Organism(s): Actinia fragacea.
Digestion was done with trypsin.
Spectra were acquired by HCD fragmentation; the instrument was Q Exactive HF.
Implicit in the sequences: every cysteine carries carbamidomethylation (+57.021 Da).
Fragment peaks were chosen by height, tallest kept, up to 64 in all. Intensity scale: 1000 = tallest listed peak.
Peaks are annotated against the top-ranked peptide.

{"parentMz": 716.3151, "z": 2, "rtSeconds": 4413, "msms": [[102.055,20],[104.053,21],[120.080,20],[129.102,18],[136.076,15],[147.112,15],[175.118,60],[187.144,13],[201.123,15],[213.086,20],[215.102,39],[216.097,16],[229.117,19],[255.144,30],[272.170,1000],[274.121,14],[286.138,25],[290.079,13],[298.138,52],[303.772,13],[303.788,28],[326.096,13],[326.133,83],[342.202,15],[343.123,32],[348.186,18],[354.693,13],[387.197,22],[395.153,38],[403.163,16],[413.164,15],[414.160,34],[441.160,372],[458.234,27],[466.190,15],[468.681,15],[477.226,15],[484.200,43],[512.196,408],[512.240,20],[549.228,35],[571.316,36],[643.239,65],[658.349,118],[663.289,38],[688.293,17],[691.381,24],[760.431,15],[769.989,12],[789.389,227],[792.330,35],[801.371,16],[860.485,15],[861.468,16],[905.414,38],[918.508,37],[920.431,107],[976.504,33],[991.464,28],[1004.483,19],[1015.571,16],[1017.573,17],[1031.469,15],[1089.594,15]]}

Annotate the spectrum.
* 175.118 = y1 +R
* 272.170 = y2 +P
* 387.197 = y3 +D
* 458.234 = y4 +A
* 571.316 = y5 +L
* 658.349 = y6 +S
* 789.389 = y7 +M
* 920.431 = y8 +M
* 991.464 = y9 +A
* 326.133 = b3 +(pyro)-QDV
* 441.160 = b4 +D
* 512.196 = b5 +A
* 643.239 = b6 +M
* 255.144 = y2-NH3
* 298.138 = a3
* 413.164 = a4
* 484.200 = a5
* 201.123 = internal SL
* 213.086 = internal DP
* 215.102 = internal DV
* 286.138 = internal VDA
* 104.053 = M immonium

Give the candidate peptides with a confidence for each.
(pyro)-QDVDAMMSLADPR (confident, 99%)